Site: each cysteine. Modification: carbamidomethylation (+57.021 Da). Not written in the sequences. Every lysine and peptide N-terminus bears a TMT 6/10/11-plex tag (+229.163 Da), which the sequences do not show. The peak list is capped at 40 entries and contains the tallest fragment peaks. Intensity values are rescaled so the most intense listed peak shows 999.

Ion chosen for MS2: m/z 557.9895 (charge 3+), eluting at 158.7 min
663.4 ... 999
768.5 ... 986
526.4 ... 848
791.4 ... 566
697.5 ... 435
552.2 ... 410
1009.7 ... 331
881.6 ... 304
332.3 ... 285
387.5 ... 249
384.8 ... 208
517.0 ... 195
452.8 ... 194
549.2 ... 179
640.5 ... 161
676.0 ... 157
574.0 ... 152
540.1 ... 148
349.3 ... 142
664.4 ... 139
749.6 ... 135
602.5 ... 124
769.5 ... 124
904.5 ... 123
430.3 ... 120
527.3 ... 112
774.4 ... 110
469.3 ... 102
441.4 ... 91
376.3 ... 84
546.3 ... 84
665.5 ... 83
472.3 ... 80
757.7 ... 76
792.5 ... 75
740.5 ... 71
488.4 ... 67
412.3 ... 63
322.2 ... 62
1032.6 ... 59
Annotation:
y2: 322.2
y5^2+: 332.3
b5^2+: 349.3
b6^2+: 384.8
b2-H2O: 412.3
b2: 430.3
b7^2+: 441.4
y7^2+: 452.8
y3: 469.3
y8^2+: 488.4
y9^2+: 517.0
y4: 526.4
p-H2O^3+: 552.2
b9^2+: 574.0
b10^2+: 602.5
b4: 640.5
y5: 663.4
y5 M+1: 664.4
b11^2+: 676.0
b5: 697.5
b12^2+: 749.6
b6: 768.5
b6 M+1: 769.5
y6-NH3: 774.4
y6: 791.4
y6 M+1: 792.5
b7: 881.6
y7: 904.5
b8: 1009.7
y9: 1032.6
Assignment: ISPLGALQHGFFR
Probability: 99%
Modified residues: only the fixed ones; Elemental formula: C76[13C]4H123N20[15N]O18; Calculated monoisotopic mass: 1670.9460 Da; Mass error: +0.4 ppm; Share of listed intensity explained: 87%; Cleavages seen: 10 of 12; Organism: Homo sapiens; Measured neutral mass: 1670.947 Da; Order taken from the database: I1-S2, P3-L4

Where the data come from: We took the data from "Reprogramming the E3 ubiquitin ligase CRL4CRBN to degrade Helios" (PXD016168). The sample analysed here came from Homo sapiens. Recorded for this sample: run type: fraction series; strain: Jurkat; material: cells; health: T-cell acute lymphoblastic leukemia cell line; time: 4 hours; tmt channels: vehicle (DMSO) x3, ALV1 1 µM, ALV2 1 µM; fraction: 8. Proteolytic enzyme: trypsin. Precursors were fragmented using CID; instrument: Orbitrap Fusion Lumos. MS2 resolution: low (0.5 m/z tolerance).